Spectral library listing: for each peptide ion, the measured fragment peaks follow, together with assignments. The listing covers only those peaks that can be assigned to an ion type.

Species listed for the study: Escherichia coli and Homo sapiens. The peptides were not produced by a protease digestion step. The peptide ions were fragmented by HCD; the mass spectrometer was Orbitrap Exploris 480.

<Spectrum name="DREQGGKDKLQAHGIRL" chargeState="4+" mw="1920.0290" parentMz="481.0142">
<m_z>110.071 132.102 298.188 401.177 443.701 452.261 452.510 458.310 476.510 476.759 488.585 507.748 518.323 529.234 575.839 586.249 595.369 643.277 663.838 666.407 771.377 794.466 907.552</m_z>
<I>78 16 37 19 17 33 34 100 13 52 21 14 21 14 44 13 52 40 18 36 16 19 13</I>
<assignment>"Imm-H" "y1" "y5^2" "b3" "b8^2" "y16^4" "y16^4 M+1" "y4" "precursor-18^4" "precursor-17^4" "b13^3" "b9^2" "y9^2" "b4" "y10^2" "b5" "y5" "b6" "b12^2" "y6" "b7" "y7" "y8"</assignment>
</Spectrum>
P(correct): 0.99

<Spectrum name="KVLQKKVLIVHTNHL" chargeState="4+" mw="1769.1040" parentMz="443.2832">
<m_z>110.071 132.102 211.144 269.161 311.160 353.157 439.028 439.280 473.785 484.250 501.319 514.988 515.323 517.367 523.314 548.012 587.357 597.410 621.305 651.410 685.946 720.379 833.459</m_z>
<I>100 30 15 16 13 9 31 27 9 21 9 11 14 7 13 24 9 9 30 8 10 19 12</I>
<assignment>"Imm-H" "y1" "b2-17" "y2" "y5^2" "internal HTN" "precursor-17^4" "precursor-17^4 M+1" "y8^2" "y4" "b13^3" "y13^3" "y13^3 M+1" "b9-17^2" "y9^2" "y14^3" "y10^2" "b5" "y5" "y11^2" "b12-17^2" "y6" "y7"</assignment>
</Spectrum>
P(correct): 0.99

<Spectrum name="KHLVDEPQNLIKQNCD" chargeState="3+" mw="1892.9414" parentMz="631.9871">
<m_z>110.071 134.045 200.140 226.119 228.135 237.054 242.186 251.151 266.161 340.161 341.220 379.245 410.224 461.144 462.132 465.247 474.257 478.314 479.157 522.758 531.275 578.274 587.815 590.222 593.348 607.250 694.390 704.379 720.334 722.385 816.390 819.432 829.462 833.419 930.446 947.477 1061.538 1174.628 1287.704</m_z>
<I>32 24 12 30 13 21 10 12 25 16 9 21 23 11 9 10 21 18 12 15 34 10 16 22 34 64 13 19 73 100 10 11 11 23 13 61 26 11 11</I>
<assignment>"Imm-H" "y1" "internal NL-28" "internal PQ" "internal NL" "y2" "internal IK" "internal HL" "b2" "internal PQN" "internal NLI" "b3" "b7^2" "y4-18" "y4-17" "b8-18^2" "b8^2" "b4" "y4" "b9-17^2" "b9^2" "y10-17^2" "b10^2" "y5-17" "b5" "y5" "a6" "b6-18" "y6" "b6" "y7-17" "b7" "b14^2" "y7" "y8-17" "precursor^2" "b9" "b10" "b11"</assignment>
</Spectrum>
P(correct): 0.99

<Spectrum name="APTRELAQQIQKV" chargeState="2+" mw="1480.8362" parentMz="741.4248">
<m_z>169.097 242.150 246.181 356.230 357.215 374.241 434.239 498.267 668.377 732.425 732.913 739.412 867.470 967.528 995.527 1080.618 1108.613 1208.681 1236.672</m_z>
<I>10 17 55 18 23 15 13 39 19 27 44 33 53 14 81 58 100 19 94</I>
<assignment>"b2" "a3" "y2" "y3-18" "y3-17" "y3" "b8^2" "b9^2" "b6" "precursor-18^2" "precursor-17^2" "b7" "b8" "a9" "b9" "a10" "b10" "a11" "b11"</assignment>
</Spectrum>
P(correct): 0.99